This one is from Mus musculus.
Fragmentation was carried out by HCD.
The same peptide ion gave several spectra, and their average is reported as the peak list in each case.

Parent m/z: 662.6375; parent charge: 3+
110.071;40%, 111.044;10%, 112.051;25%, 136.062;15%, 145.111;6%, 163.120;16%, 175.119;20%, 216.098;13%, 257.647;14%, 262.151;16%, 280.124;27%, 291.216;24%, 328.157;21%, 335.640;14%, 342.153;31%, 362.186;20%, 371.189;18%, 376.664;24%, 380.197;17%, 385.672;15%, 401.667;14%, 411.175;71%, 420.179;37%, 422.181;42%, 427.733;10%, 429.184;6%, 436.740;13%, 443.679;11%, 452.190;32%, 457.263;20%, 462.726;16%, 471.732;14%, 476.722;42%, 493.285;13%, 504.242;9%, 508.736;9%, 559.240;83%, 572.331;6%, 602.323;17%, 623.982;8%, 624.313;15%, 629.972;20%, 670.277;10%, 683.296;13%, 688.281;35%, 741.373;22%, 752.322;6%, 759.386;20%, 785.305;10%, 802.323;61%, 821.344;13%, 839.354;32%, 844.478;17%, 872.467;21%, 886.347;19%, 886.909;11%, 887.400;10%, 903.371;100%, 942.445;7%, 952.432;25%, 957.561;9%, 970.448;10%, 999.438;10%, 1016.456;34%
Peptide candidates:
* (itraq4)-RSS(ph)GASSLLTNEHC(cam)SR | 0.50
* (itraq4)-RS(ph)SGASSLLTNEHC(cam)SR | 0.45
Protein: cGMP-inhibited 3',5'-cyclic phosphodiesterase 3B (Pde3b, Q61409)
Taxon: Mus musculus
Peak annotations (first sequence):
y1 +R: 175.119
y2 +S: 262.151
y3 +C(cam): 422.181
y4 +H: 559.240
y4^2+: 280.124
y5 +E: 688.281
y6 +N: 802.323
y6^2+: 401.667
y7 +T: 903.371
y7^2+: 452.190
y8 +L: 1016.456
y8^2+: 508.736
b5: 683.296
b5^2+: 342.153
b6^2+ +S: 385.672
b7^2+ +S: 429.184
b8 +L: 970.448
y5-18: 670.277
y5-18^2+: 335.640
y6-17: 785.305
y7-17: 886.347
y7-17^2+: 443.679
y8-17: 999.438
b3-98: 457.263
b4-98^2+: 257.647
b6-18: 752.322
b6-18^2+: 376.664
b7-98: 759.386
b7-18: 839.354
b7-98^2+: 380.197
b7-18^2+: 420.179
b8-98: 872.467
b8-18: 952.432
b8-98^2+: 436.740
b8-18^2+: 476.722
b9-98^2+: 493.285
a8: 942.445
internal TN: 216.098
imm(H): 110.071
cleaved tag: 145.111